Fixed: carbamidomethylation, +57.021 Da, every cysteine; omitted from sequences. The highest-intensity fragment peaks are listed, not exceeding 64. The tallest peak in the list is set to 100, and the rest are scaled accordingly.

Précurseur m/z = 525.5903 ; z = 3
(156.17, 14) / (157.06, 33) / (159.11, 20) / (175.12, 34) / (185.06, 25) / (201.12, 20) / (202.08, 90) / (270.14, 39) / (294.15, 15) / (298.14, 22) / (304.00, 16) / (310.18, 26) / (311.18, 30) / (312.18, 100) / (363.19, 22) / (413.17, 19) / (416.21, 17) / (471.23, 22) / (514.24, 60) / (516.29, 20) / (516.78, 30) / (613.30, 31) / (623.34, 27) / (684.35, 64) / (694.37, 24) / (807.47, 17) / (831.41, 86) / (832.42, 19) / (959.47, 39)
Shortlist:
* SNLDSVQFAVSDHR	99%
Modifications: none
Elemental formula: C66H103N21O24
Share of listed intensity explained: 62%
Backbone bonds with an ion: 8 of 13
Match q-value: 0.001
Protein: Nucleolar and coiled-body phosphoprotein (RvY_10448-1, A0A1D1VKJ7)
Organism: Ramazzottius varieornatus
Measured neutral mass: 1573.749 Da
Order taken from the database: S1-N2, L3-V6, S11-D12
Fragment matches:
312.18: y2
202.08: b2
831.41: y7
684.35: y6
514.24: y4
959.47: y8
175.12: y1
613.30: y5
185.06: b2-17
471.23: y8-18^2
298.14: b3-17
413.17: b4-17
416.21: y7^2

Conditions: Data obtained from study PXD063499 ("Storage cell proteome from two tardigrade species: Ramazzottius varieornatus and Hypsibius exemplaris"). Species listed for the study: Ramazzottius varieornatus and Hypsibius exemplaris. The sample: material: storage cells; treatment: starved 48 h. Digestion protease: trypsin. The fragmentation method was HCD, and the measurements were made on Orbitrap Exploris 480.